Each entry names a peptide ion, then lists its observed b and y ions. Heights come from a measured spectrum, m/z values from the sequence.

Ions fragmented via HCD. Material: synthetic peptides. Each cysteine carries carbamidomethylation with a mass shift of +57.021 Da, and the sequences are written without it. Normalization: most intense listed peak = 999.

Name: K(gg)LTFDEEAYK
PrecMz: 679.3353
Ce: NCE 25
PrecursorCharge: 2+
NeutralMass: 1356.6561
mass_to_charge: [147.113, 310.176, 356.229, 381.213, 457.277, 489.232, 510.256, 524.751, 604.345, 639.298, 719.372, 754.325, 848.415, 901.394, 977.457, 1002.441, 1048.495, 1115.526, 1211.558]
y: [100, 120, 509, 100, 230, 10, 60, 10, 60, 110, 60, 130, 30, 260, 40, 999, 80, 120, 70]
assignment: ["y1", "y2", "b2", "y3", "b3", "b7++", "y4", "b8++", "b4", "y5", "b5", "y6", "b6", "y7", "b7", "y8", "b8", "y9", "b9"]

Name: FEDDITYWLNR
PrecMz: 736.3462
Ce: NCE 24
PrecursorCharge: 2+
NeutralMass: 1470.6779
mass_to_charge: [175.119, 277.118, 289.162, 392.145, 402.246, 507.172, 588.325, 620.256, 721.304, 751.389, 852.436, 884.367, 965.520, 1070.447, 1080.547, 1183.531, 1195.574, 1324.617]
y: [50, 440, 170, 160, 220, 360, 390, 160, 100, 380, 999, 30, 180, 30, 170, 10, 629, 50]
assignment: ["y1", "b2", "y2", "b3", "y3", "b4", "y4", "b5", "b6", "y5", "y6", "b7", "y7", "b8", "y8", "b9", "y9", "y10"]

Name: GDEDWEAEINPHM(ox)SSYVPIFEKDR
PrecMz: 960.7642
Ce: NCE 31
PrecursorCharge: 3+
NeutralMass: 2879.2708
mass_to_charge: [173.056, 175.119, 290.146, 417.125, 418.241, 452.748, 547.283, 603.205, 694.352, 732.247, 744.364, 803.284, 807.436, 812.893, 861.419, 904.489, 918.441, 932.327, 974.983, 1003.557, 1039.504, 1075.023, 1139.544, 1166.620, 1232.584, 1253.652, 1340.684, 1487.720, 1624.779, 1721.832]
y: [230, 250, 50, 210, 130, 140, 90, 140, 200, 80, 30, 50, 50, 270, 390, 999, 60, 40, 70, 170, 60, 160, 90, 110, 40, 110, 250, 80, 20, 30]
assignment: ["b2", "y1", "y2", "b4", "y3", "y7++", "y4", "b5", "y5", "b6", "y12++", "b7", "y6", "y13++", "y14++", "y7", "y15++", "b8", "y16++", "y8", "y17++", "y18++", "y19++", "y9", "y20++", "y10", "y11", "y12", "y13", "y14"]

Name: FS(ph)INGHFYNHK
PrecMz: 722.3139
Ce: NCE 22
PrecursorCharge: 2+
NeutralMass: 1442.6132
mass_to_charge: [147.113, 284.172, 398.215, 508.738, 561.278, 565.281, 648.780, 649.261, 708.346, 736.281, 845.405, 902.427, 1016.470, 1297.515]
y: [270, 440, 320, 130, 470, 999, 140, 340, 609, 150, 270, 360, 519, 140]
assignment: ["y1", "y2", "y3", "y8++", "y4", "y9++", "y10++", "b10++", "y5", "b6", "y6", "y7", "y8", "b10"]

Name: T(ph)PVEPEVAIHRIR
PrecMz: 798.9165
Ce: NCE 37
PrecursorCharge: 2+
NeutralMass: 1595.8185
mass_to_charge: [175.119, 432.780, 545.828, 610.349, 659.883, 708.410, 765.484, 1090.648, 1219.691]
y: [150, 100, 999, 290, 90, 829, 90, 400, 140]
assignment: ["y1", "y7++", "y9++", "y10++", "y11++", "y12++", "y6", "y9", "y10"]

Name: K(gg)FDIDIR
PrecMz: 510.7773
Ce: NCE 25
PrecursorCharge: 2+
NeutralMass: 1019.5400
mass_to_charge: [175.119, 288.203, 390.214, 403.230, 505.241, 516.314, 618.325, 631.341, 733.352, 778.409, 846.436]
y: [50, 999, 130, 90, 90, 90, 70, 450, 559, 180, 30]
assignment: ["y1", "y2", "b2", "y3", "b3", "y4", "b4", "y5", "b5", "y6", "b6"]

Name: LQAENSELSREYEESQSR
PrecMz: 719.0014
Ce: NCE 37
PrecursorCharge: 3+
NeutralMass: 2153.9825
mass_to_charge: [175.119, 242.150, 262.151, 313.187, 390.210, 477.242, 592.271, 606.284, 635.787, 692.329, 735.327, 756.850, 800.366, 839.881, 857.387, 898.390, 921.909, 957.427, 1021.456, 1027.433]
y: [120, 360, 50, 60, 30, 200, 30, 150, 80, 180, 80, 80, 160, 10, 300, 120, 240, 999, 80, 100]
assignment: ["y1", "b2", "y2", "b3", "y3", "y4", "y9++", "y5", "y10++", "y11++", "y6", "y12++", "y13++", "b14++", "y14++", "y7", "y15++", "y16++", "y17++", "y8"]

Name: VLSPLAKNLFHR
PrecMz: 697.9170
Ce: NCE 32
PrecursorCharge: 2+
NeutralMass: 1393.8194
mass_to_charge: [175.119, 213.160, 300.192, 312.178, 407.738, 443.256, 459.246, 499.798, 510.329, 548.325, 572.330, 581.366, 591.841, 648.383, 686.373, 814.468, 823.504, 885.505, 936.588, 998.589, 1095.642, 1182.674, 1220.715]
y: [220, 280, 100, 60, 10, 90, 90, 60, 20, 999, 60, 20, 749, 120, 230, 250, 10, 340, 10, 130, 360, 280, 20]
assignment: ["y1", "b2", "b3", "y2", "y6++", "y7++", "y3", "y8++", "b5", "y9++", "y4", "b6", "y10++", "y11++", "y5", "y6", "b8", "y7", "b9", "y8", "y9", "y10", "b11"]

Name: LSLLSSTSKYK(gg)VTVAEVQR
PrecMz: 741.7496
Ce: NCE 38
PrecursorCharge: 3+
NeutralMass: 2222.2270
mass_to_charge: [175.119, 201.123, 303.178, 314.207, 402.246, 531.289, 602.326, 701.394, 702.403, 717.907, 761.423, 761.927, 802.442, 855.463, 898.979, 901.510, 955.521, 1143.648, 1306.711, 1434.806]
y: [440, 559, 100, 170, 210, 160, 490, 390, 70, 60, 60, 50, 999, 80, 180, 789, 80, 500, 589, 120]
assignment: ["y1", "b2", "y2", "b3", "y3", "y4", "y5", "y6", "b7", "y11++", "y12++", "b13++", "y7", "y14++", "y15++", "y8", "y16++", "y9", "y10", "y11"]

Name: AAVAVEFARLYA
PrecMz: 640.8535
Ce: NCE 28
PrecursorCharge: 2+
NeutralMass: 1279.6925
mass_to_charge: [143.081, 242.150, 253.118, 313.187, 412.255, 458.256, 484.764, 522.303, 593.341, 740.409, 869.452, 915.505, 968.520, 1028.589, 1039.557, 1138.625]
y: [220, 839, 200, 999, 230, 340, 50, 210, 270, 460, 959, 140, 669, 320, 599, 70]
assignment: ["b2", "b3", "y2", "b4", "b5", "b9++", "y8++", "y4", "y5", "y6", "y7", "b9", "y8", "b10", "y9", "y10"]

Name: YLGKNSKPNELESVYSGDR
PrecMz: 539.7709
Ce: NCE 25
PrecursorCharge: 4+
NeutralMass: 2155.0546
mass_to_charge: [175.119, 217.603, 277.155, 290.146, 299.135, 334.176, 347.167, 348.669, 434.199, 458.574, 487.584, 566.293, 576.314, 597.263, 603.972, 622.835, 663.346, 687.357, 696.331, 730.873, 780.407, 783.363, 791.441, 861.938]
y: [60, 60, 90, 20, 320, 10, 280, 10, 859, 20, 50, 60, 10, 999, 20, 60, 20, 180, 30, 619, 420, 40, 20, 40]
assignment: ["y1", "y4++", "b2", "y2", "y5++", "b3", "y3", "y6++", "y4", "b12+++", "b13+++", "b10++", "b5", "y5", "b16+++", "b11++", "b6", "b12++", "y6", "b13++", "b14++", "y7", "b7", "b15++"]